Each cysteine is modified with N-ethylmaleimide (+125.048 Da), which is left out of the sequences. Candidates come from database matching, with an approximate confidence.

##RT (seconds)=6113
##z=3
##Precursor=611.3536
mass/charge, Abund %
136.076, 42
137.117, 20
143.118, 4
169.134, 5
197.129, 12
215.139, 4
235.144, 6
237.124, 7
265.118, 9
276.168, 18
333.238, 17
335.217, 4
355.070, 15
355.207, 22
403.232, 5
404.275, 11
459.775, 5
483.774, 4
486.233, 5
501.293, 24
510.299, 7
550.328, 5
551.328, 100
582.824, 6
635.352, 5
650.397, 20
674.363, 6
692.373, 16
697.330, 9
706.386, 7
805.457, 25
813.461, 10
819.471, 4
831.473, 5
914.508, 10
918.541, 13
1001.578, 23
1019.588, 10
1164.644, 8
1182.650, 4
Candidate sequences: {"VAPHSSIILTYVPVK(+8.01)AE": "high, 99%"}
Calculated mass: 1831.0335 Da
Precursor error: +3.0 ppm
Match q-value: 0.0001
From protein: alpha-glucosidase (CD98hc, A0A0B4KGE4)
Residues: 613-629
Organism: Drosophila melanogaster
Fragment matches: {"136.076": "imm Y", "143.118": "a2", "169.134": "int VP-CO", "197.129": "int VP", "215.139": "int LT", "237.124": "int TY-CO", "265.118": "int TY", "276.168": "y5²⁺", "333.238": "int PVK(+8.01)", "355.207": "y3", "403.232": "b8²⁺", "404.275": "int PVK(+8.01)A", "459.775": "b9²⁺", "501.293": "b10-H2O²⁺", "510.299": "b10²⁺", "551.328": "y5", "582.824": "b11-H2O²⁺", "635.352": "int PHSSII", "650.397": "y6", "674.363": "b7-H2O", "692.373": "b7", "805.457": "b8", "813.461": "y7", "831.473": "y15²⁺", "914.508": "y8", "918.541": "b9", "1001.578": "b10-H2O", "1019.588": "b10", "1164.644": "b11-H2O", "1182.650": "b11"}

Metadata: Sample organism: Drosophila melanogaster. Recorded for this sample: strain: S2R+; material: cells; silac mix: Hakai knockdown (heavy) vs lacZ control knockdown (light), forward. enzyme=trypsin. Fragmentation by HCD; spectra measured on Q Exactive Plus.